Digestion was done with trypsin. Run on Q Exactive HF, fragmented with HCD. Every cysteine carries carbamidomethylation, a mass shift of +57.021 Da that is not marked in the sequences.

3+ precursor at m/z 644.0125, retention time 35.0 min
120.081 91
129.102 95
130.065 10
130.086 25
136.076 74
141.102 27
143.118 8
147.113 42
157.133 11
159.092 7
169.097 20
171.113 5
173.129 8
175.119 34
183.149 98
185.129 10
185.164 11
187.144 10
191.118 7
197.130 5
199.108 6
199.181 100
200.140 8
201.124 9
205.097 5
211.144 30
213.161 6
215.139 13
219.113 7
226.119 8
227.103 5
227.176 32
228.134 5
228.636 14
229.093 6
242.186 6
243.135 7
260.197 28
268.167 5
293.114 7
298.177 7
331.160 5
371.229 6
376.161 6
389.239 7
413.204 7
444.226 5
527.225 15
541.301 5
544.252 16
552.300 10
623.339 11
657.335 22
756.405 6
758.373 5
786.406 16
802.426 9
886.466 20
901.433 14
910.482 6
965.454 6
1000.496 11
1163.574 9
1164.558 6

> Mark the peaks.
a(2) (199.18) | y(1)-18 (129.10) | Y immonium (136.08) | y(1) (147.11) | b(2) (227.18) | y(2) (260.20) | y(1)-17 (130.09) | y(6) (786.41) | y(7) (901.43) | y(5) (623.34) | y(8) (1000.50) | y(4) (552.30) | y(9) (1163.57) | internal PISD (413.20) | internal PIS (298.18) | y(3) (389.24) | y(3)-18 (371.23) | y(2)-18 (242.19) | internal PISDK (541.30) | internal SDK (331.16)

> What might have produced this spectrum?
ILPISDKYVDYAYEIK, 99%

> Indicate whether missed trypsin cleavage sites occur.
missed=1; after K7.